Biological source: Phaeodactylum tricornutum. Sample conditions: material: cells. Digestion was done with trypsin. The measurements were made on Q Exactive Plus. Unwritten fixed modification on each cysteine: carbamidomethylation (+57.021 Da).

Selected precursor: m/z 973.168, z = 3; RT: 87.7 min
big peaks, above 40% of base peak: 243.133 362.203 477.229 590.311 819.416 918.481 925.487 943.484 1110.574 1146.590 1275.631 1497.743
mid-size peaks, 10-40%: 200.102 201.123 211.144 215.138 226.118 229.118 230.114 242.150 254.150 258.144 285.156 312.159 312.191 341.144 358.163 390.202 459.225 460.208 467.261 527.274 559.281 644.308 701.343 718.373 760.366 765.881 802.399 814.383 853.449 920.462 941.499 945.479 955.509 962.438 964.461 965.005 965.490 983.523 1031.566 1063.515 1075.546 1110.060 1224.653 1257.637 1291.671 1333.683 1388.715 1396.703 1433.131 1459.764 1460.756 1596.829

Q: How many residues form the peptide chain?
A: Residue count: 27.

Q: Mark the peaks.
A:
- y_3, 362.203
- y_5, 590.311
- y_6, 718.373
- y_7, 819.416
- y_8, 918.481
- y_9, 1031.566
- y_10, 1146.590
- y_11, 1275.631
- y_12, 1388.715
- y_13, 1459.764
- b_2, 243.133
- b_3, 390.202
- b_4, 477.229
- b_8, 943.484
- y_2-NH3, 258.144
- y_4-NH3, 460.208
- y_4-H2O++, 230.114
- y_6-NH3, 701.343
- y_7-NH3, 802.399
- y_11-H2O, 1257.637
- b_4-H2O, 459.225
- b_8-H2O, 925.487
- a_2, 215.138
- internal QA, 200.102
- internal VT, 201.123
- internal PQ, 226.118
- internal DL, 229.118
- internal QL, 242.150
- internal PQLQ, 467.261
- y_13 M+1, 1460.756

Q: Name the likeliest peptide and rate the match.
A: LEFSPQLQAGTSAQAIEDLVTQLDSQK [0.99]

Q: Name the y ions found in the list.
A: y3, y5, y6, y7, y8, y9, y10, y11, y12 and y13.